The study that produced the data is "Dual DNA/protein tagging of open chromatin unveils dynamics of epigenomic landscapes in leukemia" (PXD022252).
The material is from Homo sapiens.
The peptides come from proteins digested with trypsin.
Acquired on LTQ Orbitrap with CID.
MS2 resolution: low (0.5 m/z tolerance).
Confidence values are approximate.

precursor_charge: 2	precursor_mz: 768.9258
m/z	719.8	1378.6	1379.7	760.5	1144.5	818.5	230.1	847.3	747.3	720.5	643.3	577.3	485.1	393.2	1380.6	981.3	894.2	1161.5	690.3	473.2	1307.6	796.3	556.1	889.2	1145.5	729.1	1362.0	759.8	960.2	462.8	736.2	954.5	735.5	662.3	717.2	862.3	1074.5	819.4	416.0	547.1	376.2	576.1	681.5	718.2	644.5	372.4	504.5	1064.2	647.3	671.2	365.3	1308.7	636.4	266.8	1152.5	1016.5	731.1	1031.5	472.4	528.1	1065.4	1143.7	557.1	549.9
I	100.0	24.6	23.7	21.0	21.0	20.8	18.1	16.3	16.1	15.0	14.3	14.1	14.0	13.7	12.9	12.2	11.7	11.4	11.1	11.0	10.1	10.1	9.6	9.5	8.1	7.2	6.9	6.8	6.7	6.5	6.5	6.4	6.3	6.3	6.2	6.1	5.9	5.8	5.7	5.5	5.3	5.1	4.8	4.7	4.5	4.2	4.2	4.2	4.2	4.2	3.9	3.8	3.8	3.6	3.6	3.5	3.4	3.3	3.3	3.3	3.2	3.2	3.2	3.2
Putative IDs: {"[TMT6plex]-YYYQLNSK[TMT6plex]": "99%"}
Mods: a TMT 6/10/11-plex tag on the N-terminus and a TMT 6/10/11-plex tag on K8
Calculated monoisotopic mass: 1535.8390 Da
Error: -1.3 ppm
From protein: E3 SUMO-protein ligase CBX4 (CBX4, O00257)
Species: Homo sapiens
Order not shown by the fragments: none
Matched peaks: a_1 at 365.3 | y_1 at 376.2 | b_1 at 393.2 | a_2 at 528.1 | b_2 at 556.1 | b_2 isotope at 557.1 | y_3 at 577.3 | y_4 at 690.3 | parent-H2O 2+ at 759.8 | y_5 at 818.5 | b_4 at 847.3 | y_6 at 981.3 | b_6 at 1074.5 | y_7 at 1144.5 | y_7 isotope at 1145.5 | b_7 at 1161.5